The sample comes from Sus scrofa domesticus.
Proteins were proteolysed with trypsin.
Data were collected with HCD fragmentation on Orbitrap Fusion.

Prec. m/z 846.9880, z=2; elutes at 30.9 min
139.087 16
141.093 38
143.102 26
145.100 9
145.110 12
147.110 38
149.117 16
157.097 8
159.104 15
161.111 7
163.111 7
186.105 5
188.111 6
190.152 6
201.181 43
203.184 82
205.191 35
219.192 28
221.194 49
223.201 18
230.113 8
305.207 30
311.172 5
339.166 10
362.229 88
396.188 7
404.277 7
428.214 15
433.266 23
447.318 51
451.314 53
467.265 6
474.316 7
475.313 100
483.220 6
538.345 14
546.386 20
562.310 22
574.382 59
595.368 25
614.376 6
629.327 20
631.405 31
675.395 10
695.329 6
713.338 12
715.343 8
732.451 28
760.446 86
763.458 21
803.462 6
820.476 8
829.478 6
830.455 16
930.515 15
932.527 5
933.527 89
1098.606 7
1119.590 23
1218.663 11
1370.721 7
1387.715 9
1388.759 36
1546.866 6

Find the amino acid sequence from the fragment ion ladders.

The precursor ion at m/z 846.9880 carries charge 2+, so its neutral mass is 1691.961 Da.

We read the y series from the C-terminus, starting from water plus a proton (19.018):
y1 451.314: +432.296 = K(+304.21)
y2 538.345: +87.031 = S
y3 595.368: +57.023 = G
y5 763.458: +168.090 = a gap, perhaps A + P
y6 820.476: +57.018 = G
y7 933.527: +113.051 = P(+15.99)
y ion 1119.590: +186.063 = a gap, perhaps W, or A + D, or E + G
y ion 1218.663: +99.073 = V
Subtract the last y ion from the whole peptide (MH+): 474.31 = a gap, perhaps A + V, or G + L/I, after taking off the terminal +304.21

b series, read from the N-terminus, starting from a proton (1.007):
b1 362.229: +361.222 = G with the terminal +304.21
b2 475.313: +113.084 = L/I
b3 574.382: +99.069 = V
b4 631.405: +57.023 = G
b5 760.446: +129.041 = E
b ion 930.515: +170.069 = a gap that this step does not resolve
b ion 1098.606: +168.091 = a gap, perhaps A + P
Mass difference, last b ion to MH+ minus H2O: 576.35 = a gap that this step does not resolve

These steps get as far as (+304.21)-GLVGEP(+15.99)G{168.091}GSK(+304.21), leaving the gaps open. Any L could be I.

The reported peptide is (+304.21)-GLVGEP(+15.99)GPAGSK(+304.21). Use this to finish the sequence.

The gap of 168.091 is PA, calculated 168.090.
The whole peptide comes to 1691.967 Da, against 1691.961 measured.

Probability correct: 90%
Labelled peaks:
  157.097 internal-VG
  339.166 internal-P(+15.99)GPA
  362.229 b1
  396.188 internal-P(+15.99)GPAG
  447.318 a2
  451.314 y1
  467.265 y7 2+
  475.313 b2
  483.220 internal-P(+15.99)GPAGS
  538.345 y2
  546.386 a3
  574.382 b3
  595.368 y3
  631.405 b4
  732.451 a5
  760.446 b5
  763.458 y5
  803.462 y6-NH3
  820.476 y6
  930.515 b7
  933.527 y7
  1098.606 b9
  1119.590 y9
  1218.663 y10